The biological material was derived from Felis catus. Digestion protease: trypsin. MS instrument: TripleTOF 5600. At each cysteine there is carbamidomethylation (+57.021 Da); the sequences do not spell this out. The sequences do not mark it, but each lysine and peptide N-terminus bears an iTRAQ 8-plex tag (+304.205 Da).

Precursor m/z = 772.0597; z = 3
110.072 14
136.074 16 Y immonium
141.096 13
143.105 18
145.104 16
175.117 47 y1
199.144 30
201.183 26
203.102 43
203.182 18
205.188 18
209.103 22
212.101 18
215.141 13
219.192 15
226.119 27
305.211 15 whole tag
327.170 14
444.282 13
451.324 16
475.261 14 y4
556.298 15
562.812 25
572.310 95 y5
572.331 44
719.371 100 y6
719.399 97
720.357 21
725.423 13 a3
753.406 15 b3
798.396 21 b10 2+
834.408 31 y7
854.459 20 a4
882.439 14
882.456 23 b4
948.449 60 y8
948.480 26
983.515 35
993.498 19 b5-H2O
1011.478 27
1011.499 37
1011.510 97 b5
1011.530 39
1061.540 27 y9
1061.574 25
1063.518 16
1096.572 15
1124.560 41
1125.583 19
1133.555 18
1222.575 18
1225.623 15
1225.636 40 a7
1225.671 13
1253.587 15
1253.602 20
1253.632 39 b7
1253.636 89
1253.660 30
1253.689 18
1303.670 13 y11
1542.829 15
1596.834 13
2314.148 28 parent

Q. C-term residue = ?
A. Arginine (R)

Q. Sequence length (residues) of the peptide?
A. Peptide length = 16 residues.

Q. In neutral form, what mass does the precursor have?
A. 2313.157 Da = 3 × (m/z − 1.00728).

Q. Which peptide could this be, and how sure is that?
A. RYEEELEINDFPQTAR
Confidence: very high
Other candidates: none

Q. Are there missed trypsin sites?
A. The missed-cleavage count is 1, with no cut after R1.

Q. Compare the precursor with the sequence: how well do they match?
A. The m/z calculates to 772.0587, so the error is +1.2 ppm.

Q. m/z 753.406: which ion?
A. Ion: b3. m/z: 753.406. Corresponds to the first 3 residues (RYE), charge 1+.

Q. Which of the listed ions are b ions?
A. b3, b4, b5, b7 and b10.